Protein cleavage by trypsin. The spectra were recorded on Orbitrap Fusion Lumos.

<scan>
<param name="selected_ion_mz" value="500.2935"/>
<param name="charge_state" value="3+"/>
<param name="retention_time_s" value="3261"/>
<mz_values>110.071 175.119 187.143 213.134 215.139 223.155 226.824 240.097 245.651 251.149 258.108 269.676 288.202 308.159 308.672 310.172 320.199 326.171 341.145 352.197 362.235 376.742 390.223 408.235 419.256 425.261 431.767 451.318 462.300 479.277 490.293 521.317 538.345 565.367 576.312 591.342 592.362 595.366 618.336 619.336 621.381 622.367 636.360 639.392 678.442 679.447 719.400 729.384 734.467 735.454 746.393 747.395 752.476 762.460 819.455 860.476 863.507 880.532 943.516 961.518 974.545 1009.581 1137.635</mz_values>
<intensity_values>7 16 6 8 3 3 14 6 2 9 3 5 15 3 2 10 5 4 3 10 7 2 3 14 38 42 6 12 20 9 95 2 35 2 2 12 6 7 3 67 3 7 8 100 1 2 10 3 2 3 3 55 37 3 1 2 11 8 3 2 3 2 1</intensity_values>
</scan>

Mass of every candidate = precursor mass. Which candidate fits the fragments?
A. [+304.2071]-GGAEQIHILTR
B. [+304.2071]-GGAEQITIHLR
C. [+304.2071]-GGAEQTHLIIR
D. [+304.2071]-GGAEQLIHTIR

[+304.2071]-GGAEQITIHLR (B).

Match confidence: 0.99
Fragment annotation:
110.071  Imm-H
175.119  y1
187.143  int. IT-CO
213.134  y3++
215.139  int. IT
223.155  int. IH-CO
240.097  int. EQ-H2O
251.149  int. IH
258.108  int. EQ
269.676  y4++
288.202  y2
320.199  y5++
352.197  int. TIH
362.235  b1
376.742  y6++
408.235  y3-NH3
419.256  b2
425.261  y3
431.767  y7-H2O++
462.300  a3
490.293  b3
521.317  y4-NH3
538.345  y4
591.342  a4
619.336  b4
621.381  y5-H2O
622.367  y5-NH3
639.392  y5
719.400  a5
729.384  b5-H2O
734.467  y6-H2O
735.454  y6-NH3
747.395  b5
752.476  y6
860.476  b6
863.507  y7-NH3
880.532  y7
943.516  b7-H2O
961.518  b7
1009.581  y8
1137.635  y10